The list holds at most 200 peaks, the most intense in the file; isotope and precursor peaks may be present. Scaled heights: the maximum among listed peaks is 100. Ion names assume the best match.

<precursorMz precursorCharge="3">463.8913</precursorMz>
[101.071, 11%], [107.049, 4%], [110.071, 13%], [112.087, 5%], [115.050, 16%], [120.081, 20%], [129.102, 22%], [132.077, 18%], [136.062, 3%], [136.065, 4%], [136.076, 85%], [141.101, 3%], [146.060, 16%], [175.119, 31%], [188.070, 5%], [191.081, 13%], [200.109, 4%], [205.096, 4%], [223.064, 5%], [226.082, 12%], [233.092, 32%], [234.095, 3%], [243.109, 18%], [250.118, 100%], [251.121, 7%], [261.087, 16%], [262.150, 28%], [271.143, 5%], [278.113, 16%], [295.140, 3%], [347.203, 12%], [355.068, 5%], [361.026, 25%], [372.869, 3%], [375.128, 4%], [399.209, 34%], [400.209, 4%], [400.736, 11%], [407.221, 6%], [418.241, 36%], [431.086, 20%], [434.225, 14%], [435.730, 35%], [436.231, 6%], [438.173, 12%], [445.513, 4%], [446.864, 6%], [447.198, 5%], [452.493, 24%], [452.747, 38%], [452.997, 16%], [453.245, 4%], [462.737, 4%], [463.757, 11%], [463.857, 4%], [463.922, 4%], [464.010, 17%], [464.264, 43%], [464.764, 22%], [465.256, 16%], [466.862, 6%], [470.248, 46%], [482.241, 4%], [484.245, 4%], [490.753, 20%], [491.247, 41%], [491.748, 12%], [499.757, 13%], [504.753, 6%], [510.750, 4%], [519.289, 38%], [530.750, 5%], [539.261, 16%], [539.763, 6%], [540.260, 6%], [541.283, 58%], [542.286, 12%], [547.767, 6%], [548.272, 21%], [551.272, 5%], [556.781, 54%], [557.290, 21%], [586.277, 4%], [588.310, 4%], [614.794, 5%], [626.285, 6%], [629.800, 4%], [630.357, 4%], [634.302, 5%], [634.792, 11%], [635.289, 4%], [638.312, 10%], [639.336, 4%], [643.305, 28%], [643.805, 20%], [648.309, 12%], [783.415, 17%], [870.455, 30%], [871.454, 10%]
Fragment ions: imm(Q) at 101.071 | imm(H) at 110.071 | imm(R-17) at 112.087 | imm(Y) at 136.076 | y1 at 175.119 | y3^2 at 200.109 | internal NQ at 243.109 | a2 at 250.118 | a2+i at 251.121 | b2-17 at 261.087 | y2 at 262.150 | y5^2 at 271.143 | b2 at 278.113 | b3-17 at 375.128 | y3 at 399.209 | y3+i at 400.209 | y7^2 at 435.730 | y7^2+i at 436.231 | y4 at 470.248 | y8-18^2 at 490.753 | y8-17^2 at 491.247 | y8-17^2+i at 491.748 | y8^2 at 499.757 | y5 at 541.283 | y5+i at 542.286 | y9-17^2 at 548.272 | y9^2 at 556.781 | y10-17^2 at 629.800 | y10^2 at 638.312 | y6 at 783.415 | y7 at 870.455 | y7+i at 871.454
Possible sequences:
1. NYNQSK[GG]AAHSR (99%)
Mods: a diglycine remnant of ubiquitin on K6
Mass error: -1.8 ppm
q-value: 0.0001
From protein: Chromodomain-helicase-DNA-binding protein 9 (Chd9, Q8BYH8)
Protein's organism: Mus musculus
Residues whose order the peaks leave open: none

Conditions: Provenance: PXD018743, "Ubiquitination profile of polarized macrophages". The sample originates from Mus musculus. Experimental condition: material: macrophages; treatment: lipopolysaccharide; extract: K-ε-GG ubiquitin remnant peptide enrichment. Peptides were generated by digestion with trypsin. Which instrument and fragmentation? Q Exactive and HCD.